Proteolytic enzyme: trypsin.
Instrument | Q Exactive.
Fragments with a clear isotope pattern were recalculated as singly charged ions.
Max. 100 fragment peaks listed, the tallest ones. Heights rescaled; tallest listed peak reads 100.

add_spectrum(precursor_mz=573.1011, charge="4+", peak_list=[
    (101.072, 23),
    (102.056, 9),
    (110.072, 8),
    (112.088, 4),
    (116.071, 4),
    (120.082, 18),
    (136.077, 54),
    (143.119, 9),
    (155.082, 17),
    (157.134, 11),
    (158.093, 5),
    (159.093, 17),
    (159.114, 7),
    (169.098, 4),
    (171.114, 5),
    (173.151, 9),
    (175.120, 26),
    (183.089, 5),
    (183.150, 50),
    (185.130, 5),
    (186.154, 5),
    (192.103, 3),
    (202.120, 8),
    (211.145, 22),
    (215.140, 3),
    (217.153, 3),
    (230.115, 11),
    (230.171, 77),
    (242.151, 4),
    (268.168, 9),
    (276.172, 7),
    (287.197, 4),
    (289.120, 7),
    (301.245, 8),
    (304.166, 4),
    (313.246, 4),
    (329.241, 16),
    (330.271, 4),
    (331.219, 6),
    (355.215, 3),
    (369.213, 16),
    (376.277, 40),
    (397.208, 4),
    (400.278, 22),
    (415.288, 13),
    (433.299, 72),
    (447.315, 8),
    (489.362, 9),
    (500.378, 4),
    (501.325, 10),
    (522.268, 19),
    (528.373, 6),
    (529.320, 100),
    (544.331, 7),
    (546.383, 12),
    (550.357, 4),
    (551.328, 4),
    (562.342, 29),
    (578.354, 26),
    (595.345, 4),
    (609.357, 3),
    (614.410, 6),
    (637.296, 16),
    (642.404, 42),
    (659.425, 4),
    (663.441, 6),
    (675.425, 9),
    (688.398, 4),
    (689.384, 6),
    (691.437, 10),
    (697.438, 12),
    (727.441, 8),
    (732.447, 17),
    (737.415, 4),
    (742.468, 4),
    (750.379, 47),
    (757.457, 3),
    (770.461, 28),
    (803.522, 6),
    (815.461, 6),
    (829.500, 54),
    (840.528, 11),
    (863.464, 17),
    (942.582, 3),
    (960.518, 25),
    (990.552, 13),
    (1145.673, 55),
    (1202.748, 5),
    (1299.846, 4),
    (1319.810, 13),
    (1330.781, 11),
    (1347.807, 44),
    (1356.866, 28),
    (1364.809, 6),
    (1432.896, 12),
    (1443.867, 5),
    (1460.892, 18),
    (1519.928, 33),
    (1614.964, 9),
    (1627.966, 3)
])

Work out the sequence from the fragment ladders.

The precursor's neutral mass is 2288.375 Da, given m/z 573.1011 and charge 4+.

y series, C-terminal residue first, counted from water plus a proton (19.018):
y1 376.277: +357.259 = K(+229.16)
y2 433.299: +57.022 = G
y3 562.342: +129.043 = E
y4 675.425: +113.083 = L/I
y5 732.447: +57.022 = G
y6 829.500: +97.053 = P
y7 942.582: +113.082 = L/I
y8 1299.846: +357.264 = K(+229.16)
y9 1356.866: +57.020 = G
y10 1519.928: +163.062 = Y
Delta mass, final y ion to intact peptide (MH+): 769.45 = a gap, not read here

b series, N-terminal residue first, counted from a proton (1.007):
b1 329.241: +328.234 = V with the terminal +229.16
b2 400.278: +71.037 = A
b3 529.320: +129.042 = E
b4 642.404: +113.084 = L/I
b5 770.461: +128.057 = Q
b7 990.552: +220.091 = possibly G + Y
b8 1347.807: +357.255 = K(+229.16)
b9 1460.892: +113.085 = L/I
b11 1614.964: +154.072 = possibly G + P

[TMT6plex]-VAELQYGK[TMT6plex]LPGLEGK[TMT6plex] is the matched peptide, and its calculated mass is 2288.371 Da. The ladders do not distinguish L from I.

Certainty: 99%
Peak annotations:
Imm-Q: 101.072
Imm-E: 102.056
Imm-Y: 136.077
internal GL-CO: 143.119
internal PG: 155.082
internal GL: 171.114
internal LP-CO: 183.150
internal LP: 211.145
y2²⁺: 217.153
cleaved tag: 230.171
internal LQ: 242.151
internal LPG: 268.168
a1: 301.245
b1: 329.241
y1: 376.277
internal PGLE: 397.208
b2: 400.278
y2-H2O: 415.288
y2: 433.299
a3: 501.325
internal GK[TMT6plex]L: 528.373
b3: 529.320
y3-H2O: 544.331
y3: 562.342
internal YGK[TMT6plex]: 578.354
a4: 614.410
b4: 642.404
y4: 675.425
internal YGK[TMT6plex]L: 691.437
y5: 732.447
a5: 742.468
b5: 770.461
y6: 829.500
y7: 942.582
b7: 990.552
y8: 1299.846
a8: 1319.810
b8-NH3: 1330.781
b8: 1347.807
y9: 1356.866
a9: 1432.896
b9-NH3: 1443.867
b9: 1460.892
y10: 1519.928
b11: 1614.964